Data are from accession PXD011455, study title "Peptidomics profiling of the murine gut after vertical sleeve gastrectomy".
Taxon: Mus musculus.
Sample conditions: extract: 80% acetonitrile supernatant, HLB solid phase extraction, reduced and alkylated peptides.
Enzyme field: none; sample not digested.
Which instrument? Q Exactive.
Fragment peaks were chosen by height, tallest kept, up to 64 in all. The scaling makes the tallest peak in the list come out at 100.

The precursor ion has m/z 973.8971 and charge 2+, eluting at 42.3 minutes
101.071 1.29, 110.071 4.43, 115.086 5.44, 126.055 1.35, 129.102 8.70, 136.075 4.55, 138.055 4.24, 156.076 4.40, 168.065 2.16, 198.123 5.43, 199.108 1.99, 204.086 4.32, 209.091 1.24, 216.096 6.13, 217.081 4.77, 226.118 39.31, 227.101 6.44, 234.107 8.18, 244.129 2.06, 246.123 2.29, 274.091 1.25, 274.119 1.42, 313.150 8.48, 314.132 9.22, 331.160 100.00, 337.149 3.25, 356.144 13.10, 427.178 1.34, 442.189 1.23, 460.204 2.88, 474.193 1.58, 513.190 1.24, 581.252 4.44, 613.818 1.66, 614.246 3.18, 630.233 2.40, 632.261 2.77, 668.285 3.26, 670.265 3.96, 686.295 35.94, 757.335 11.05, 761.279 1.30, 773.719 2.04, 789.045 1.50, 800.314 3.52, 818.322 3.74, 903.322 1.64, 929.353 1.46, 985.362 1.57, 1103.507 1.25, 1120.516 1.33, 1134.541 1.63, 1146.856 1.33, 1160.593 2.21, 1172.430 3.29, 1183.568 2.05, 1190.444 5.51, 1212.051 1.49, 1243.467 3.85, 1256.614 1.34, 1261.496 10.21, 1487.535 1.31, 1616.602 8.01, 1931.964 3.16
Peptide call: WTADSAGEEGGEAPEEPQS - 90%
PTMs: none
Formula: C80H115N21O36
Monoisotopic mass: 1945.7814 Da
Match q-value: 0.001
From protein: 14-3-3 protein sigma (Sfn, O70456)
Residues: 230-248
Observed mass: 1945.780 Da
Order not fixed by the main ion series: W1-D4, S5-A6, G7-E8, E9-E12, P14-E15, Q18-S19
Annotation: 101.071 is Q immonium, 198.123 is int(PQ-CO), 199.108 is int(PE-CO), 209.091 is int(PE-H2O), 216.096 is y2-H2O, 217.081 is y2-NH3, 226.118 is int(PQ), 227.101 is int(PE), 234.107 is y2, 313.150 is y3-H2O, 314.132 is y3-NH3, 331.160 is y3, 356.144 is int(PEE), 427.178 is int(EAPE), 442.189 is y4-H2O, 460.204 is y4, 474.193 is b4, 581.252 is int(PEEPQ), 614.246 is b6-H2O, 632.261 is b6, 668.285 is y6-H2O, 686.295 is y6, 757.335 is y7, 800.314 is b8-H2O, 818.322 is b8, 929.353 is b9-H2O, 1172.430 is b12-H2O, 1190.444 is b12, 1243.467 is b13-H2O, 1261.496 is b13, 1616.602 is b16